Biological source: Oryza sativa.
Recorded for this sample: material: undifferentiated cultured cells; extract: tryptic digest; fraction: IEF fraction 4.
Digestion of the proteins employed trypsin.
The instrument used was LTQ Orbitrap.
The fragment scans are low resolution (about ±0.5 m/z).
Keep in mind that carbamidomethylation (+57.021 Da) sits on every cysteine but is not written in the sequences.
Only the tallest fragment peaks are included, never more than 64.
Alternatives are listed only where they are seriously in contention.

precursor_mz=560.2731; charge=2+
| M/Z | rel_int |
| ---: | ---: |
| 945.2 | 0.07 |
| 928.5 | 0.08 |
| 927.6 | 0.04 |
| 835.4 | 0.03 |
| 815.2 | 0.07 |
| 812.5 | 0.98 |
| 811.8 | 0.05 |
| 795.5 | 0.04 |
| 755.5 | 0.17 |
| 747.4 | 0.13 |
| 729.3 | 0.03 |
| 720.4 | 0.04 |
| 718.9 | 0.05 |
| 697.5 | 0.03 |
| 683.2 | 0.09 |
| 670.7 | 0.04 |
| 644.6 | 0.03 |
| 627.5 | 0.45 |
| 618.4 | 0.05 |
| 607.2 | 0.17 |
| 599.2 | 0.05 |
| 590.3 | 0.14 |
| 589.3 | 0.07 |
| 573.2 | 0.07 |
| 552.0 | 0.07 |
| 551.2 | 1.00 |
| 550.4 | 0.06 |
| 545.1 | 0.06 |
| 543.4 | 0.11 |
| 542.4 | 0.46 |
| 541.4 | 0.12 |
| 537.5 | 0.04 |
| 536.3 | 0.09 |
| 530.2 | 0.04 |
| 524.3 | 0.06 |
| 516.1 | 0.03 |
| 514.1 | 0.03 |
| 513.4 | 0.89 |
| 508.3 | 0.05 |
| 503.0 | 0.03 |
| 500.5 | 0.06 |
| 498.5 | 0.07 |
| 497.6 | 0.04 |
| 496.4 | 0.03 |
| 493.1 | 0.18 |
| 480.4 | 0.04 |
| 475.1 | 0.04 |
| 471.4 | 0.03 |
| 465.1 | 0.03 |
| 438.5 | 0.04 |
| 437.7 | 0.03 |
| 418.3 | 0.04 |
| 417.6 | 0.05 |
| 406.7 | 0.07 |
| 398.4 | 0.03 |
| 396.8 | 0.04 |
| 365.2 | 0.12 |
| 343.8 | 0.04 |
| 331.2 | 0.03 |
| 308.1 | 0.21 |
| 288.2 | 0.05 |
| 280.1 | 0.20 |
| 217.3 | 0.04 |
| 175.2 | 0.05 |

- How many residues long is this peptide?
  9 residues.

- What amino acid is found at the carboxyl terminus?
  Arginine (R)

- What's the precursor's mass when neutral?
  A neutral mass of 1118.532 Da follows from (m/z − 1.00728) × 2.

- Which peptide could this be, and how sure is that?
  CFGQNPQLR, probability 0.99

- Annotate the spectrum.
  175.2 -> y1; 288.2 -> y2; 513.4 -> y4; 627.5 -> y5; 755.5 -> y6; 812.5 -> y7; 308.1 -> b2; 365.2 -> b3; 493.1 -> b4; 607.2 -> b5; 496.4 -> y4-NH3; 795.5 -> y7-NH3; 475.1 -> b4-H2O; 589.3 -> b5-H2O; 590.3 -> b5-NH3; 927.6 -> b8-H2O; 928.5 -> b8-NH3; 280.1 -> a2; 551.2 -> prec-H2O++

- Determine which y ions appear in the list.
  y1, y2, y4, y5, y6 and y7.

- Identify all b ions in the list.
  b2, b3, b4 and b5.

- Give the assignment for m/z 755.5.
  The ion observed at m/z 755.5 is y6. It represents the last 6 residues (QNPQLR), charge 1+.

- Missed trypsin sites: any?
  The peptide contains none.